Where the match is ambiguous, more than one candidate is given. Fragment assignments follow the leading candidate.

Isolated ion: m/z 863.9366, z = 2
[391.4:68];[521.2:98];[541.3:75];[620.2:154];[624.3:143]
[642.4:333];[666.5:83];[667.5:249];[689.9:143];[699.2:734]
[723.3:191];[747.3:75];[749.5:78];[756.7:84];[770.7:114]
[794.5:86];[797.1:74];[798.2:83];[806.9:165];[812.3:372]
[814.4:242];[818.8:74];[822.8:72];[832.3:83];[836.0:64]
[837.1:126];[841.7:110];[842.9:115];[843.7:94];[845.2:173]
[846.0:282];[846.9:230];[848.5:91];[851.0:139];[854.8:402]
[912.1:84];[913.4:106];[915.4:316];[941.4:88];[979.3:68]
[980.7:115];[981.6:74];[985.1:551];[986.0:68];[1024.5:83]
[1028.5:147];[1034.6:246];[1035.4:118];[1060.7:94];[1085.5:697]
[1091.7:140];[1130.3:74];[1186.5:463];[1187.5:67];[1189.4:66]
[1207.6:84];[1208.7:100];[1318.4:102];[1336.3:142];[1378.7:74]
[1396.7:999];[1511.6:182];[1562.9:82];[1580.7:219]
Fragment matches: y3 +MIK = 391.4 | y5 +FE = 667.5 | y6 +F = 814.4 | y7 +T = 915.4 | y8 +L = 1028.5 | y9 +G = 1085.5 | y10 +T = 1186.5 | y12 +PL = 1396.7 | y13 +D = 1511.6 | y14²⁺ +T = 806.9 | b5 = 541.3 | b6 +T = 642.4 | b7 +G = 699.2 | b8 +L = 812.3 | b9 +T = 913.4 | b10 +F = 1060.7 | b11 +F = 1207.6 | b14 +EMI = 1580.7 | y12-H2O = 1378.7 | y13-H2O²⁺ = 747.3 | b6-H2O = 624.3 | b8-H2O = 794.5 | b11-H2O = 1189.4 | b12-H2O = 1318.4 | prec-H2O²⁺ = 854.8 | y10 13C = 1187.5
Putative peptide: NTDPLTGLTFFEMIK (confident, 99%)
Mods: none; Molecular formula: C79H123N17O24S; Calculated mass: 1725.8648 Da; Cleavages seen: 12 of 14; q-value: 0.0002; Precursor neutral mass: 1725.859 Da

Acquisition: The study covers Bathymodiolus thermophilus and Bathymodiolus azoricus. Sample details: material: gill tissue. Digested with trypsin. Expect fragment mass errors of up to 0.5 m/z.